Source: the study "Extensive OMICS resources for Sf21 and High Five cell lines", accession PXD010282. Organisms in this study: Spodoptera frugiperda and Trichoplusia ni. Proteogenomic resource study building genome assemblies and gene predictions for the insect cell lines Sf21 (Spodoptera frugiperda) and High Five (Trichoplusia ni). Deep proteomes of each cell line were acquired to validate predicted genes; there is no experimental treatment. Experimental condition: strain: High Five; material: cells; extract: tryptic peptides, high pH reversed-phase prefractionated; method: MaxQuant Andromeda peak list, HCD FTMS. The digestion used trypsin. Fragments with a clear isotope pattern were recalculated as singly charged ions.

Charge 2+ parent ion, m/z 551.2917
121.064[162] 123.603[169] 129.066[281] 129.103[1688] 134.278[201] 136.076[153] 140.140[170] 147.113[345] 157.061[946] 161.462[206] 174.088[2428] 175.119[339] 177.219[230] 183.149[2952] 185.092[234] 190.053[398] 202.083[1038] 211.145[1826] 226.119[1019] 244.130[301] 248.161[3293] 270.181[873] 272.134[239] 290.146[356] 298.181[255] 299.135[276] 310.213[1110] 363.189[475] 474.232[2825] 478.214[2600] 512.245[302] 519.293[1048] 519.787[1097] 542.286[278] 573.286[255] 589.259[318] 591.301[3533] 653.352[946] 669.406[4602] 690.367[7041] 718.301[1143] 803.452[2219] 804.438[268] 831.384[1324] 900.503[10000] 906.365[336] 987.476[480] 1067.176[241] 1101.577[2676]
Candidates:
#1 NSPIVIN(+0.98)DTK: firm, 99%
PTMs: deamidation on N7 | Theoretical neutral mass: 1100.5714 Da | Precursor mass error: -2.3 ppm | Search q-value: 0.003 | Measured neutral mass: 1100.569 Da
Identified fragments: y8 900.50, y6 690.37, y5 591.30, y2 248.16, internal PI-CO 183.15, precursor 1101.58, y4 478.21, a2 174.09, y7 803.45, internal PI 211.15, y1-H2O 129.10, internal PIV 310.21, b2 202.08, internal PIVIN(+0.98)D 653.35, y3 363.19, y1 147.11, precursor-H2O++ 542.29, b3 299.14, y5-H2O 573.29, internal SP 185.09